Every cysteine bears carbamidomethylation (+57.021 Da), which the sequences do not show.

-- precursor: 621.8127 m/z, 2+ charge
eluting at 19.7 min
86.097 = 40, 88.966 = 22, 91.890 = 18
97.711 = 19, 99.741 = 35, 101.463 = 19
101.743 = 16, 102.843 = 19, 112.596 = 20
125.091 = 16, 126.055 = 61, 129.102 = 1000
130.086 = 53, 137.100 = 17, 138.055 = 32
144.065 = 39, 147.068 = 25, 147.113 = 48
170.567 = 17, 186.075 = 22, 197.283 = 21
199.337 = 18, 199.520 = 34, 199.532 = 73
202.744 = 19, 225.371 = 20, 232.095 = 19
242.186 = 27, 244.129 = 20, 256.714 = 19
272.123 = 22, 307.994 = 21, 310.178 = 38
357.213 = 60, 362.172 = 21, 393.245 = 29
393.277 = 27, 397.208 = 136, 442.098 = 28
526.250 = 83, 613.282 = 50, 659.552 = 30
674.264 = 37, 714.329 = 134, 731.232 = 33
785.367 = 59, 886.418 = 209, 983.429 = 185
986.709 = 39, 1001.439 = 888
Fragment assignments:
ion	m/z
imm. L/I	86.097
y1-H2O	129.102
y1-NH3	130.086
y1	147.113
b2	242.186
internal KD	244.129
y2	310.178
b3	357.213
y3	397.208
y4	526.250
y5	613.282
y6	714.329
y7	785.367
y8	886.418
y9-H2O	983.429
y9	1001.439
Plausible peptides: {"LKDTATSESYK": 0.99}
Molecular formula: C53H87N13O21
Precursor mass error: -2.5 ppm
Explained intensity: 77%
Cleavages seen: 9 of 10
Source protein: Reticulocalbin-3 (A0A3Q0KPD3)
Protein positions: 141-151
Observed mass: 1241.611 Da
Stretches of unproven order: L1-K2

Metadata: This sample is of Schistosoma mansoni origin. Cleaved with trypsin. MS instrument: Q Exactive HF.